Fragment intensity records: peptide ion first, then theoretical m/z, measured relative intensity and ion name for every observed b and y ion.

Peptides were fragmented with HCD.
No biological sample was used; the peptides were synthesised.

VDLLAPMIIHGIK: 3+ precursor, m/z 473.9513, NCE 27
- 454.773, 1.00 "y8(2+)"
- 908.539, 0.55 "y8"
- 490.292, 0.44 "y9(2+)"
- 215.103, 0.26 "b2"
- 979.576, 0.21 "y9"
- 680.445, 0.15 "y6"
- 811.486, 0.14 "y7"
- 567.361, 0.11 "y5"
- 328.187, 0.11 "b3"
- 546.834, 0.10 "y10(2+)"
- 454.277, 0.09 "y4"
- 603.376, 0.06 "y11(2+)"
- 147.113, 0.06 "y1"
- 660.889, 0.04 "y12(2+)"
- 317.218, 0.04 "y3"
- 1092.660, 0.03 "y10"
- 406.247, 0.02 "y7(2+)"
- 512.308, 0.02 "b5"
- 740.401, 0.02 "b7"
- 441.271, 0.02 "b4"
- 260.197, 0.01 "y2"
- 609.361, 0.01 "b6"
- 284.184, 0.01 "y5(2+)"
- 227.642, 0.01 "y4(2+)"

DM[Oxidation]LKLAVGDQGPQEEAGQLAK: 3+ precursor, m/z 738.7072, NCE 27
- 535.777, 1.00 "y10(2+)"
- 147.113, 0.57 "y1"
- 716.394, 0.56 "y7"
- 1070.548, 0.52 "y10"
- 942.444, 0.51 "b18(2+)"
- 845.436, 0.49 "y8"
- 849.904, 0.43 "b16(2+)"
- 688.370, 0.40 "b6"
- 959.487, 0.39 "b9"
- 787.438, 0.36 "b7"
- 1127.569, 0.34 "y11"
- 218.150, 0.32 "y2"
- 714.342, 0.32 "y14(2+)"
- 1087.545, 0.31 "b10"
- 587.351, 0.29 "y6"
- 516.314, 0.28 "y5"
- 564.288, 0.28 "y11(2+)"
- 1144.567, 0.27 "b11"
- 331.234, 0.22 "y3"
- 572.787, 0.20 "b11(2+)"
- 263.070, 0.18 "b2"

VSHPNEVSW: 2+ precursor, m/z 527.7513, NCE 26
- 292.129, 1.00 "y2"
- 763.373, 0.75 "b7"
- 205.097, 0.72 "y1"
- 850.405, 0.59 "b8"
- 664.305, 0.22 "b6"
- 324.167, 0.10 "b3"
- 425.706, 0.08 "b8(2+)"
- 382.190, 0.03 "b7(2+)"
- 332.656, 0.03 "b6(2+)"
- 731.336, 0.02 "y6"
- 535.262, 0.02 "b5"
- 391.198, 0.02 "y3"
- 187.108, 0.01 "b2"
- 868.395, 0.01 "y7"
- 955.427, 0.01 "y8"
- 421.219, 0.01 "b4"
- 634.283, 0.01 "y5"
- 520.240, 0.01 "y4"

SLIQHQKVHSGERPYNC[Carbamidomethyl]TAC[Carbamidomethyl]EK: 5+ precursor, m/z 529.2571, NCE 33
- 734.337, 1.00 "y18(3+)"
- 201.123, 0.41 "b2"
- 786.333, 0.40 "y13(2+)"
- 507.223, 0.38 "y4"
- 436.186, 0.27 "y3"
- 854.862, 0.22 "y14(2+)"
- 147.113, 0.22 "y1"
- 570.244, 0.22 "y14(3+)"
- 625.659, 0.21 "b16(3+)"
- 742.816, 0.18 "y12(2+)"
- 608.271, 0.14 "y5"
- 603.267, 0.12 "y15(3+)"
- 688.651, 0.11 "y17(3+)"
- 968.444, 0.11 "y16(2+)"
- 904.396, 0.11 "y15(2+)"
- 276.155, 0.11 "y2"
- 777.024, 0.10 "y19(3+)"
- 645.965, 0.07 "y16(3+)"
- 536.307, 0.05 "b9(2+)"
- 679.002, 0.05 "b17(3+)"
- 314.207, 0.04 "b3"

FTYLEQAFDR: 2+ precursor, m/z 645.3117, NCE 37
- 765.353, 1.00 "y6"
- 878.437, 0.83 "y7"
- 1041.500, 0.76 "y8"
- 175.119, 0.69 "y1"
- 636.310, 0.52 "y5"
- 508.251, 0.32 "y4"
- 249.123, 0.27 "b2"
- 1142.548, 0.16 "y9"
- 437.214, 0.13 "y3"
- 290.146, 0.10 "y2"
- 412.187, 0.04 "b3"

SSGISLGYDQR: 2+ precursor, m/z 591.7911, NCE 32
- 838.405, 1.00 "y7"
- 638.289, 0.67 "y5"
- 303.178, 0.65 "y2"
- 751.373, 0.27 "y6"
- 232.093, 0.27 "b3"
- 1008.511, 0.11 "y9"
- 175.071, 0.09 "b2"
- 581.268, 0.09 "y4"
- 345.177, 0.07 "b4"
- 175.119, 0.07 "y1"
- 418.204, 0.06 "y3"
- 432.209, 0.05 "b5"
- 951.489, 0.04 "y8"
- 376.190, 0.01 "y6(2+)"
- 545.293, 0.01 "b6"
- 419.706, 0.01 "y7(2+)"
- 1095.543, 0.01 "y10"
- 476.248, 0.01 "y8(2+)"
- 602.314, 0.01 "b7"
- 548.275, 0.01 "y10(2+)"
- 880.405, 0.01 "b9"